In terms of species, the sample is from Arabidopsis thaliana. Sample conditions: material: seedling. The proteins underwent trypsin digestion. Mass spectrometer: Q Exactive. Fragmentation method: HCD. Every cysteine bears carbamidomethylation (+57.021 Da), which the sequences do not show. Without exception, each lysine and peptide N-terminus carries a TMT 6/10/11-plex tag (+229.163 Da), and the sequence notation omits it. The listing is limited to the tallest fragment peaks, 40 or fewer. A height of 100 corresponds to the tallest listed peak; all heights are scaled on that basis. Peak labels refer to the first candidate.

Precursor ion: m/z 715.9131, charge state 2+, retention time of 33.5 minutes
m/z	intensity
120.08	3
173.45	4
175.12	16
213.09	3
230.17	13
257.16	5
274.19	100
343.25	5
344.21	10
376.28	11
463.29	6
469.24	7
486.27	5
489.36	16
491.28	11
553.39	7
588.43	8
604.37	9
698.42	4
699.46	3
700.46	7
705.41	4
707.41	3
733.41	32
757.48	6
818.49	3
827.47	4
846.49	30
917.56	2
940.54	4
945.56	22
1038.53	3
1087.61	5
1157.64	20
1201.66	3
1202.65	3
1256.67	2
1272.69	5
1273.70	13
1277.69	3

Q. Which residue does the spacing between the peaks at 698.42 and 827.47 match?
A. Measured gap 129.05 versus residue mass 129.04: a match to glutamate (E).

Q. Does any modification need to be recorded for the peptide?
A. No.

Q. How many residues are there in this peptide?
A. Residue count: 10.

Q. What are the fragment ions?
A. 175.12 -> y1 +R, 274.19 -> y2 +V, 486.27 -> y4 +PD, 698.42 -> y6 +LV, 827.47 -> y7 +E, 940.54 -> y8 +L, 1087.61 -> y9 +F, 344.21 -> b1 +N, 491.28 -> b2 +F, 604.37 -> b3 +L, 733.41 -> b4 +E, 846.49 -> b5 +L, 945.56 -> b6 +V, 1157.64 -> b8 +PD, 257.16 -> y2-NH3, 469.24 -> y4-NH3, 463.29 -> a2, 705.41 -> a4, 818.49 -> a5, 917.56 -> a6, 707.41 -> p-NH3^2, 213.09 -> int. PD, 120.08 -> imm(F), 230.17 -> whole tag

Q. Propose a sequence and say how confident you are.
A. NFLELVPDVR
Certainty: 0.99

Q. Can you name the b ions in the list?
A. b1, b2, b3, b4, b5, b6 and b8.